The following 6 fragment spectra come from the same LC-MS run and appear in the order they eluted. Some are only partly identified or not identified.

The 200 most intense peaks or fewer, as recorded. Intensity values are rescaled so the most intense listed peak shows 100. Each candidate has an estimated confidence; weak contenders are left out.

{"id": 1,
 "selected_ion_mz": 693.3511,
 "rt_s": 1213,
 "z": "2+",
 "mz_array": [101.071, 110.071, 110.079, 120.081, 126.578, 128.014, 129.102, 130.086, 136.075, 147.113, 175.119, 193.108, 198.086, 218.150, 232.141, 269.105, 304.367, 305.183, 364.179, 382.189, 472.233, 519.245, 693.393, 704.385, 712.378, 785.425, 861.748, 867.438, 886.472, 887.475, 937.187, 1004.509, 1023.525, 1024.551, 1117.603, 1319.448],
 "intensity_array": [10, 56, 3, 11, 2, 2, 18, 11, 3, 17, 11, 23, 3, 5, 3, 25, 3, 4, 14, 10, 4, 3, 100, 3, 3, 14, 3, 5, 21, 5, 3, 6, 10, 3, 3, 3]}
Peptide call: HMIHYGQLTSAK
Chance of being right: 0.95
Elemental formula: C61H96N18O17S
Monoisotopic mass: 1384.6922 Da
Explained intensity: 46%
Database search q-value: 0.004
Assigned peaks:
147.113: y1 +K
218.150: y2 +A
305.183: y3 +S
704.385: y7
867.438: y8 +Y
1004.509: y9 +H
1117.603: y10 +I
269.105: b2 +HM
382.189: b3 +I
519.245: b4 +H
129.102: y1-18
130.086: y1-17
364.179: b3-18
101.071: Imm-Q
110.071: Imm-H
136.075: Imm-Y

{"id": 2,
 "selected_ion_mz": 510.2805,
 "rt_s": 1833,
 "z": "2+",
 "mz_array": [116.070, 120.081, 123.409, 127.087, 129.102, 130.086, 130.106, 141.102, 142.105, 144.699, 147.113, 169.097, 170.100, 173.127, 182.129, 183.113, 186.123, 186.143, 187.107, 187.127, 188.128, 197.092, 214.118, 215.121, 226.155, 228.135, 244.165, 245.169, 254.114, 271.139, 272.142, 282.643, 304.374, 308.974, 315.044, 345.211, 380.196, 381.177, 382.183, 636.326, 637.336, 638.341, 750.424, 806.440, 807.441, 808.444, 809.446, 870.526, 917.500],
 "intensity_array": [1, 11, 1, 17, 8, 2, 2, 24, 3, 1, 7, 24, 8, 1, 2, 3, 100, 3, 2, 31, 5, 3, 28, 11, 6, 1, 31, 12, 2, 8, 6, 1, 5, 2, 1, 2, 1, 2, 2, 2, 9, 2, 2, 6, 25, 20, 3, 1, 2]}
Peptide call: NVGLGFSTPK
Chance of being right: 0.90
Elemental formula: C46H74N12O14
Monoisotopic mass: 1018.5447 Da
Explained intensity: 61%
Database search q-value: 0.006
Assigned peaks:
147.113: y1 +K
244.165: y2 +P
345.211: y3 +T
636.326: y6 +GFS
806.440: y8 +GL
214.118: b2 +NV
271.139: b3 +G
129.102: y1-18
130.086: y1-17
226.155: y2-18
197.092: b2-17
254.114: b3-17
186.123: a2
228.135: GLG internal
120.081: Imm-F
130.106: y1-18 iso1
187.127: a2 iso1
188.128: a2 iso2
215.121: b2 iso1
245.169: y2 iso1

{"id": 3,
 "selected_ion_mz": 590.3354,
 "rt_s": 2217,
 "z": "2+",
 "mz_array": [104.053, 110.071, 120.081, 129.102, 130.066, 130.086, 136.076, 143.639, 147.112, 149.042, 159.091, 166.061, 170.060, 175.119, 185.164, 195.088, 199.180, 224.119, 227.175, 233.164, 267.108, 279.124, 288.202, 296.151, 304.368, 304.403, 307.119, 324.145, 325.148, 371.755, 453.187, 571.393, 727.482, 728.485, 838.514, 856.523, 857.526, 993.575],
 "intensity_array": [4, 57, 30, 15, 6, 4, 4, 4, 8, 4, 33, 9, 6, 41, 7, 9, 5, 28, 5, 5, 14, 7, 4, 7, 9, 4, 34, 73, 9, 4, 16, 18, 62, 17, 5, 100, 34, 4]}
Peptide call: no reliable match

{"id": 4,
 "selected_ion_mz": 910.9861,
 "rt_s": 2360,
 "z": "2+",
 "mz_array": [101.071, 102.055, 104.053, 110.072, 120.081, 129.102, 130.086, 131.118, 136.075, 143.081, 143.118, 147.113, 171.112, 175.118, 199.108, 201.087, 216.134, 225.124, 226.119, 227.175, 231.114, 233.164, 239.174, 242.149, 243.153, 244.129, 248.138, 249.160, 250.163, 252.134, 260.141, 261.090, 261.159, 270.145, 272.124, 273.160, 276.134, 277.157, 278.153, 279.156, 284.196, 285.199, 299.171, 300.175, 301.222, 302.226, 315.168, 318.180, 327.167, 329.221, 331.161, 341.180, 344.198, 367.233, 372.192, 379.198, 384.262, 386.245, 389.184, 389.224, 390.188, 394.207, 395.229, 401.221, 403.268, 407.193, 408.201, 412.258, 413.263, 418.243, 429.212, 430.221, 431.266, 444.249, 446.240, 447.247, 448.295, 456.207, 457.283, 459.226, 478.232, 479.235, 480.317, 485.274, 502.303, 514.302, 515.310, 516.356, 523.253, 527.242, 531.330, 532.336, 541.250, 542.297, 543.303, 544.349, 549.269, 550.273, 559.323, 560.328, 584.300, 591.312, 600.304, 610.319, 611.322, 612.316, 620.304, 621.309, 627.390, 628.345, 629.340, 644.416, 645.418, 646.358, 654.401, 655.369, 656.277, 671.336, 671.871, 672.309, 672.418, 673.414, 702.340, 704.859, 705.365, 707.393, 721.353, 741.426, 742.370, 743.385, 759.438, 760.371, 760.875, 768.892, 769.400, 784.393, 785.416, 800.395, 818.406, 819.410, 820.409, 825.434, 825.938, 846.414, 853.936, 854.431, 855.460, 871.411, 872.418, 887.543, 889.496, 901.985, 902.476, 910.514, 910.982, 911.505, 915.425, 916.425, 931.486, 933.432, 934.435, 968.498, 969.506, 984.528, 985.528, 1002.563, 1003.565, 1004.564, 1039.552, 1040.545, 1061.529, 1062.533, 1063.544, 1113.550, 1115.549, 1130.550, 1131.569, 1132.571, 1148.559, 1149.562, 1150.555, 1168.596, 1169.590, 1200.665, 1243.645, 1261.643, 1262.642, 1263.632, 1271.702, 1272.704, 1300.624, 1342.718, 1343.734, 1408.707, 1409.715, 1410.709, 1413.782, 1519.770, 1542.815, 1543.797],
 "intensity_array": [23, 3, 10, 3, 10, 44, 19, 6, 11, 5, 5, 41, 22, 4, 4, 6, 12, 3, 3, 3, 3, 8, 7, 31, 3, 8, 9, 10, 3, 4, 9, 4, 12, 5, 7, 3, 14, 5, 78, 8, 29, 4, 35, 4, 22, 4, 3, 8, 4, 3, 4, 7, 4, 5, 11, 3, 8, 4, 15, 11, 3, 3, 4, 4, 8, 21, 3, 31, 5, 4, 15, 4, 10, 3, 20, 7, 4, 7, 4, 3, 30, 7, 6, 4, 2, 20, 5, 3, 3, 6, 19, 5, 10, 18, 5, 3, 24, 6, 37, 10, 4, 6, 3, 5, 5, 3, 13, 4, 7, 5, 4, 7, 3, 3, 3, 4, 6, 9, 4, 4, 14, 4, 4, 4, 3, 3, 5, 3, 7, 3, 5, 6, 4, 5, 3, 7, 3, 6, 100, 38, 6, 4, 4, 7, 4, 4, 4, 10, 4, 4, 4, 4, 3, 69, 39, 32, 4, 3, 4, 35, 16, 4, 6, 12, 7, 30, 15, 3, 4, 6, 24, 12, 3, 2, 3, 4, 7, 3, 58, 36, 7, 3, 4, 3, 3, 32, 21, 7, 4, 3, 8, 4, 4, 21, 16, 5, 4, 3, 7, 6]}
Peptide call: not identified

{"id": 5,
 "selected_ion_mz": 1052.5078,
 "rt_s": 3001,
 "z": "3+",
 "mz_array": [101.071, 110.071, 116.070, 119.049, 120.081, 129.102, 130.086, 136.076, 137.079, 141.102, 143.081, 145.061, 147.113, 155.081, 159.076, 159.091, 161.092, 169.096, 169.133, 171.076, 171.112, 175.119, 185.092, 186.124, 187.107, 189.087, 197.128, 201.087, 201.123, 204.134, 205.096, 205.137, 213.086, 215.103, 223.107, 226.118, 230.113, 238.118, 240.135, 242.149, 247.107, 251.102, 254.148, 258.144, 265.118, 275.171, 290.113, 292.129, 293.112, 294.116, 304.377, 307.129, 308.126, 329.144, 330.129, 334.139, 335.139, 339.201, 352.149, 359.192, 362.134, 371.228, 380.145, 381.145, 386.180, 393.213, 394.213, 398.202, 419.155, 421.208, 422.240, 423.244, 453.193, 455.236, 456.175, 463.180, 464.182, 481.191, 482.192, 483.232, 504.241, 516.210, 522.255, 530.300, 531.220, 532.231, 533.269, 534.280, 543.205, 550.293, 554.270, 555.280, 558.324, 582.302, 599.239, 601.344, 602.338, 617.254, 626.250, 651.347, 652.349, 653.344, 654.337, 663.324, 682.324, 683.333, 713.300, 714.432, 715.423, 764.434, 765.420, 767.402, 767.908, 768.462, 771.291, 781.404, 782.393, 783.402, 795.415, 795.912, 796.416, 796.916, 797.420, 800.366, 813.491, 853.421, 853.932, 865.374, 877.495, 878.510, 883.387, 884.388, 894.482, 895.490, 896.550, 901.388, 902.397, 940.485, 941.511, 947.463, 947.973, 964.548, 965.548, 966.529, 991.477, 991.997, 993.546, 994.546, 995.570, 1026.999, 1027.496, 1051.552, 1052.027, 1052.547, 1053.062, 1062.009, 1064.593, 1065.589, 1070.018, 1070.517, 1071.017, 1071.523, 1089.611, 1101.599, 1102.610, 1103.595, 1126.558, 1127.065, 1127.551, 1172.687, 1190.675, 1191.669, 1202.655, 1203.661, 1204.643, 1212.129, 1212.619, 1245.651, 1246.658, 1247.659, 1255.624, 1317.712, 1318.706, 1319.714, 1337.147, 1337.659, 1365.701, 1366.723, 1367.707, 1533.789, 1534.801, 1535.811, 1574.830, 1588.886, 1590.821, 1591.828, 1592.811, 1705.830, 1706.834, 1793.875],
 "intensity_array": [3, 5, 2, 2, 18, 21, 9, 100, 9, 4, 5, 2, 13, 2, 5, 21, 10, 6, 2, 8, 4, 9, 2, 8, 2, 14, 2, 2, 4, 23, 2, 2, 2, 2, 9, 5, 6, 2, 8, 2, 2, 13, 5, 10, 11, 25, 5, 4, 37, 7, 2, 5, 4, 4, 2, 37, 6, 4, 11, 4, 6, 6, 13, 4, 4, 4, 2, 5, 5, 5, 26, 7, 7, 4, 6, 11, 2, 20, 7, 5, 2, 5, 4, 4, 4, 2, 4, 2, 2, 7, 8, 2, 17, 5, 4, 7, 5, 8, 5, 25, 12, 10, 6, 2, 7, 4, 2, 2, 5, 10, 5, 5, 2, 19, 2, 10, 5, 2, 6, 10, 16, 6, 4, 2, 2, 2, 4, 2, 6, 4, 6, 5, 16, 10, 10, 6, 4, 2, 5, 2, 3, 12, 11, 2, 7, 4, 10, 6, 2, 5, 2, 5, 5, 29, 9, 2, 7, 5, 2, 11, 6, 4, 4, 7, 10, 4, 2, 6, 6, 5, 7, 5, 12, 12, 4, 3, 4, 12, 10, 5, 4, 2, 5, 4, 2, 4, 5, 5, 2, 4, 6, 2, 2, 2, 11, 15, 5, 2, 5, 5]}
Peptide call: no confident match

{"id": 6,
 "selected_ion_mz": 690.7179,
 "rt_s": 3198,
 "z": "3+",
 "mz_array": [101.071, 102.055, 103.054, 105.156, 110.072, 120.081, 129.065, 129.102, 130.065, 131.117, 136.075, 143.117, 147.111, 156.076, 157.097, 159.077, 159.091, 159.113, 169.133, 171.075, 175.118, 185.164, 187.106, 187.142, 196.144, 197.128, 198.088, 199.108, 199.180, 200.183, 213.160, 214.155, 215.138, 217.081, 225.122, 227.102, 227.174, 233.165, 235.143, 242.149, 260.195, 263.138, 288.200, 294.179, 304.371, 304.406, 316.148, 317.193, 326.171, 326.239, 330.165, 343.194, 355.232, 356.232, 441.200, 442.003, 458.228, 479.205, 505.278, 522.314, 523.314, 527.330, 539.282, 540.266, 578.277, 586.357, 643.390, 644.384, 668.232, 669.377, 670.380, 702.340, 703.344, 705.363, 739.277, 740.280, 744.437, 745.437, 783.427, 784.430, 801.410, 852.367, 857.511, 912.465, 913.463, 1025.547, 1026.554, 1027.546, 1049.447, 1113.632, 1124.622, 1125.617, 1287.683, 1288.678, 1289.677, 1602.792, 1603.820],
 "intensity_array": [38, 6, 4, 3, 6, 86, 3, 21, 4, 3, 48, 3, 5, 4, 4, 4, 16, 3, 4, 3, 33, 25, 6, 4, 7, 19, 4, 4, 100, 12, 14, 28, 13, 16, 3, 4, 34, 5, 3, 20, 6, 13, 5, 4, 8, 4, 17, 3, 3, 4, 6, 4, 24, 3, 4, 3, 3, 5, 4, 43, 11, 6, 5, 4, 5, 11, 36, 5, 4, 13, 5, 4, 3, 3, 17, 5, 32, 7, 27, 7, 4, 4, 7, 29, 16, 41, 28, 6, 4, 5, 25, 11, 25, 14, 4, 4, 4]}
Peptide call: IIQITDVYVLENFPHLR
Chance of being right: 0.99
Elemental formula: C97H152N24O26
Monoisotopic mass: 2069.1310 Da
Explained intensity: 72%
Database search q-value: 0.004
Assigned peaks:
175.118: y1 +R
288.200: y2 +L
522.314: y4 +PH
669.377: y5 +F
783.427: y6 +N
912.465: y7 +E
1025.547: y8 +L
1124.622: y9 +V
1287.683: y10 +Y
1602.792: y13 +TDV
227.174: b2 +II
355.232: b3 +Q
505.278: y4-17
199.180: a2
185.164: VL-28 internal
187.142: IT-28 internal
197.128: IT-18 internal
213.160: VL internal
214.155: IQ-28 internal
215.138: IT internal
217.081: TD internal
235.143: VY-28 internal
242.149: IQ internal
263.138: VY internal
316.148: TDV internal
330.165: ITD internal
343.194: QIT internal
101.071: Imm-Q
102.055: Imm-E
110.072: Imm-H
120.081: Imm-F
136.075: Imm-Y
200.183: a2 iso1
356.232: b3 iso1
523.314: y4 iso1
670.380: y5 iso1
784.430: y6 iso1
913.463: y7 iso1
1026.554: y8 iso1
1125.617: y9 iso1
1288.678: y10 iso1
1289.677: y10 iso2

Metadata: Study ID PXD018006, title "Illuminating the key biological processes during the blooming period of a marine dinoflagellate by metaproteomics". Derived from Prorocentrum donghaiense. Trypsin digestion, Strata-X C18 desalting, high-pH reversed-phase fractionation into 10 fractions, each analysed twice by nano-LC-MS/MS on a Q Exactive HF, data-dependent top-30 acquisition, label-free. Sample details: material: cells (field phytoplankton); setting: coastal sea, dinoflagellate bloom area; extract: tryptic peptides, high-pH reversed-phase fraction. The peptides come from proteins digested with trypsin. Instrument used: Q Exactive HF. Fragmentation used: HCD.